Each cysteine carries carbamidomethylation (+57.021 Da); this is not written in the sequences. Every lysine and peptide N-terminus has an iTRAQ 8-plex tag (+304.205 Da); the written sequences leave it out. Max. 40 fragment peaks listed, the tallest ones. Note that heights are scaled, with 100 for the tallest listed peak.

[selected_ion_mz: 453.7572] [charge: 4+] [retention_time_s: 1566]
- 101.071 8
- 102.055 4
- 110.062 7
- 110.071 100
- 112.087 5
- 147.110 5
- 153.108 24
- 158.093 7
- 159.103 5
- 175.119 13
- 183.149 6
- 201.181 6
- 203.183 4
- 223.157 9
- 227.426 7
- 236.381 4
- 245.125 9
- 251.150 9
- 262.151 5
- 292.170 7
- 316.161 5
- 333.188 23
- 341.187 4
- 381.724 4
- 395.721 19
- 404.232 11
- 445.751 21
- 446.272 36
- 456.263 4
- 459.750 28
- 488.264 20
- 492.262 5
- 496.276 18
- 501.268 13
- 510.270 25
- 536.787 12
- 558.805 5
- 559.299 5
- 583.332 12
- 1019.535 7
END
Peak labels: 110.07 is imm H, 446.27 is y(4)+, 459.75 is b(5)++, 510.27 is b(6)++, 333.19 is y(3)+, 395.72 is b(4)++, 175.12 is y(1)+, 501.27 is b(6)-H2O++, 583.33 is y(5)+, 223.16 is int(LH-CO), 245.13 is y(2)-NH3+, 251.15 is int(LH), 101.07 is imm Q, 292.17 is y(5)++, 158.09 is y(1)-NH3+, 1019.54 is b(6)+, 558.81 is b(7)++, 112.09 is imm R-NH3, 262.15 is y(2)+, 316.16 is y(3)-NH3+, 102.06 is imm E
Potential peptides: {"AREEQTPLHIASR": "99%"}
Modifications: only the fixed ones | Formula: C70[13C]7H130N25[15N]O24 | Mass error: +2.2 ppm | Share of listed intensity explained: 67% | Observed mass: 1811.000 Da

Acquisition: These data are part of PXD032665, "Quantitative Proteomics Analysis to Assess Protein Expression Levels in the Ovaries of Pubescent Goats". The sample is from Capra hircus. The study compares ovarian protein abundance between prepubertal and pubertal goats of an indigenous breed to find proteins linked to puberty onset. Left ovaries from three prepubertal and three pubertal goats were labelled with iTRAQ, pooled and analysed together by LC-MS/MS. Conditions of this sample: strain: Anhui white goat; material: ovary; itraq mix: prepubertal and pubertal ovaries. Proteolysis: trypsin. MS used: Q Exactive HF.